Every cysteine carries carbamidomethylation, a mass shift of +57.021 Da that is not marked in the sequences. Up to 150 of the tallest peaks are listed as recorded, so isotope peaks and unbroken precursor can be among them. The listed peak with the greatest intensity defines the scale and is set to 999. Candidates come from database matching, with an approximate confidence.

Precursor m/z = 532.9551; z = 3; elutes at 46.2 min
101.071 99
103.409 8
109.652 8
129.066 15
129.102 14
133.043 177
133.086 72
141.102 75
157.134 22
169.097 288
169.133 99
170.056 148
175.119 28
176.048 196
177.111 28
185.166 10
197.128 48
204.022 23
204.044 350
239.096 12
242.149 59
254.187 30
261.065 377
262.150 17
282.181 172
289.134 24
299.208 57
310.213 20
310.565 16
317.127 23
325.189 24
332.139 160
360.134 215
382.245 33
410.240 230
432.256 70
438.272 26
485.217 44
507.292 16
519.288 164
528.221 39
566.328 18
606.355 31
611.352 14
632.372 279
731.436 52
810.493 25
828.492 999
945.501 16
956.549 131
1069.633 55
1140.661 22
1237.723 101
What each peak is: 175.119 is y1 | 262.150 is y2 | 432.256 is y4 | 519.288 is y5 | 632.372 is y6 | 731.436 is y7 | 828.492 is y8 | 956.549 is y9 | 1069.633 is y10 | 1140.661 is y11 | 1237.723 is y12 | 204.044 is b1 | 261.065 is b2 | 360.134 is b3 | 528.221 is b5 | 176.048 is a1 | 332.139 is a3 | 141.102 is int. PA-CO | 169.097 is int. PA | 169.133 is int. VP-CO | 197.128 is int. VP | 242.149 is int. IQ | 282.181 is int. PAI | 310.213 is int. PVL | 325.189 is int. QPV | 410.240 is int. PAIQ | 438.272 is int. IQPV | 507.292 is int. PAIQP | 606.355 is int. PAIQPV | 101.071 is imm. Q | 133.043 is imm. C(cam)
Best match: [Carbamyl]-CGVPAIQPVLSGLSR, probability 0.90
Formula: C68H117N21O21S
Mass error: -1.2 ppm
Backbone bonds with an ion: 13 of 14
Measured neutral mass: 1595.843 Da
Order taken from the database: G12-L13

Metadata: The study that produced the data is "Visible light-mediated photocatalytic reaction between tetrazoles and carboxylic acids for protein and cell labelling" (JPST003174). Conditions of this sample: material: chymotrypsinogen protein. The peptides result from digestion with trypsin. The experiment used HCD for fragmentation.